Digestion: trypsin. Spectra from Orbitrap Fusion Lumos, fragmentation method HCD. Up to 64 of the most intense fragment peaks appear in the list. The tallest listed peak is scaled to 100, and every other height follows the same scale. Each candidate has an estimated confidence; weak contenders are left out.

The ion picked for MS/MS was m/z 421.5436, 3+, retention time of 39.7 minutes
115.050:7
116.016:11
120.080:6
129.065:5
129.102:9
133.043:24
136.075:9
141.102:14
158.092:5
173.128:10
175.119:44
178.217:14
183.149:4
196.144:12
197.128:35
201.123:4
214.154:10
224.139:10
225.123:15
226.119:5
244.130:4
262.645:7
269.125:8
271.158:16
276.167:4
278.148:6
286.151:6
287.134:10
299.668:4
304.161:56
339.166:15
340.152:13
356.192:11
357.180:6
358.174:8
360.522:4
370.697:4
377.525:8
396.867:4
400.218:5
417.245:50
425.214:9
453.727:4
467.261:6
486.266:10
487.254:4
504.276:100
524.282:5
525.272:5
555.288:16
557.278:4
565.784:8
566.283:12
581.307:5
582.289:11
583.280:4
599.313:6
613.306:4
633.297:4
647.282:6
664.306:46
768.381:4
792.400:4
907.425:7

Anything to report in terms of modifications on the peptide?
Yes. To be listed: a diglycine remnant of ubiquitin on K4 and carbamidomethylation on C5.

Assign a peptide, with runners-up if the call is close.
QLDK(+114.04)C(+57.02)SIER
Confidence: 0.99

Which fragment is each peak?
y1 (175.119), y2 (304.161), y3 (417.245), y4 (504.276), y5 (664.306), y6++ (453.727), b3 (357.180), b4 (599.313), y1-NH3 (158.092), y2-H2O (286.151), y2-NH3 (287.134), y3-NH3 (400.218), y4-H2O (486.266), y4-NH3 (487.254), y4-NH3++ (244.130), y5-NH3 (647.282), b2-H2O (224.139), b2-NH3 (225.123), b3-H2O (339.166), b3-NH3 (340.152), b4-H2O (581.307), b4-NH3 (582.289), a2 (214.154), internal SI-CO (173.128), internal SI (201.123), internal DK(+114.04) (358.174), C(cam) immonium (133.043)

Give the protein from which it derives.
MORC family CW-type zinc finger protein 3 (MORC3, Q14149), residues 822 to 830.

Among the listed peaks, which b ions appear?
b3 and b4.

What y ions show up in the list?
y1, y2, y3, y4, y5 and y6.

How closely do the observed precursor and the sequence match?
Calculation gives m/z 421.5434, hence an error of +0.4 ppm.